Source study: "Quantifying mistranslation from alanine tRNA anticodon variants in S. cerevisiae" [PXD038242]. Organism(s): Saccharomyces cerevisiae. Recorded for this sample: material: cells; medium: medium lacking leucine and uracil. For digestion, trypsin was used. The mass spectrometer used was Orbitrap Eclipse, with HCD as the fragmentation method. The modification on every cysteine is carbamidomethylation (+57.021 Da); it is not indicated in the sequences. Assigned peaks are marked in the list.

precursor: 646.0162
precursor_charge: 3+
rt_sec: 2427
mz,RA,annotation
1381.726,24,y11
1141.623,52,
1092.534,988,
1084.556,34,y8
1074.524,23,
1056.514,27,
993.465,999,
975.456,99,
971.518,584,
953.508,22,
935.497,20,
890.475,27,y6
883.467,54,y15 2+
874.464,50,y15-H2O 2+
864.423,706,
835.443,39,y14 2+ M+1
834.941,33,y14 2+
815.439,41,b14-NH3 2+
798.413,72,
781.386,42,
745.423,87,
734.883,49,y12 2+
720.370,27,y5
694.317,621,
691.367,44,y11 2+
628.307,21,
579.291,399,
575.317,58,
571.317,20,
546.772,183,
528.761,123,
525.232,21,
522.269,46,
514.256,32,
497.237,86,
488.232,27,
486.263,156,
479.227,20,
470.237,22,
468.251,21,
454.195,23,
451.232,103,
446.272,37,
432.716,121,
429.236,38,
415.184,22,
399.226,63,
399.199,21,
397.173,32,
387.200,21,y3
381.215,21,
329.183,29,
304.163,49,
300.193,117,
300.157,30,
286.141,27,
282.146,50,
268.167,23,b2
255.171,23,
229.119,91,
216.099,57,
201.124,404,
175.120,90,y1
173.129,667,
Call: K[Acetyl]PSISPTVGHK[Acetyl]YK[Acetyl]PDR 40%; another sequence or form 60%